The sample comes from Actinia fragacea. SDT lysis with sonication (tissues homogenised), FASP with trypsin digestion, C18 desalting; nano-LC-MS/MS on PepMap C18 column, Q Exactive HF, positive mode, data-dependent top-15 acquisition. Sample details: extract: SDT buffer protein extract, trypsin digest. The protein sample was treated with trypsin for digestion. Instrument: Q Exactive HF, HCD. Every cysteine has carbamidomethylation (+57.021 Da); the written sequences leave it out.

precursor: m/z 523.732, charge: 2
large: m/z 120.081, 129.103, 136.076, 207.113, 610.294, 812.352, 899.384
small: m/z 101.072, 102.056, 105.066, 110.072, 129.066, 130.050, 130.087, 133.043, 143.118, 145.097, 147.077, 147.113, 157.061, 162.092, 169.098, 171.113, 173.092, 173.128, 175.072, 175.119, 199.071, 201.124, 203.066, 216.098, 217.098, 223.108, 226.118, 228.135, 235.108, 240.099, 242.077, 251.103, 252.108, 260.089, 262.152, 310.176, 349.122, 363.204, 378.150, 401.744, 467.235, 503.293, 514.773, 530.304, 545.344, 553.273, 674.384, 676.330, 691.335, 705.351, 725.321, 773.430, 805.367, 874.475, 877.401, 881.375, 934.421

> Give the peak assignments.
Imm-F at 120.08 | Imm-Y at 136.08 | int. SS-CO at 147.08 | int. SS-H2O at 157.06 | int. SS at 175.07 | y1 at 175.12 | int. SD at 203.07 | a2 at 207.11 | int. TN at 216.10 | b2-H2O at 217.10 | b2 at 235.11 | int. SDG-H2O at 242.08 | int. SDG at 260.09 | y4 at 553.27 | y5 at 610.29 | y6 at 725.32 | y7 at 812.35 | y8-H2O at 881.38 | y8 at 899.38

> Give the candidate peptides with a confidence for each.
FSSDGTNYR [0.99]

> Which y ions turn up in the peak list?
y1, y4, y5, y6, y7 and y8.

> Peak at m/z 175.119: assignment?
At m/z 175.119: y1, corresponding to the last residue (R), charge 1+.

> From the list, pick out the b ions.
b2.

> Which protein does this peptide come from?
Metalloendopeptidase (LOC116303691, A0A6P8IRY5, Actinia tenebrosa), residues 528 to 536.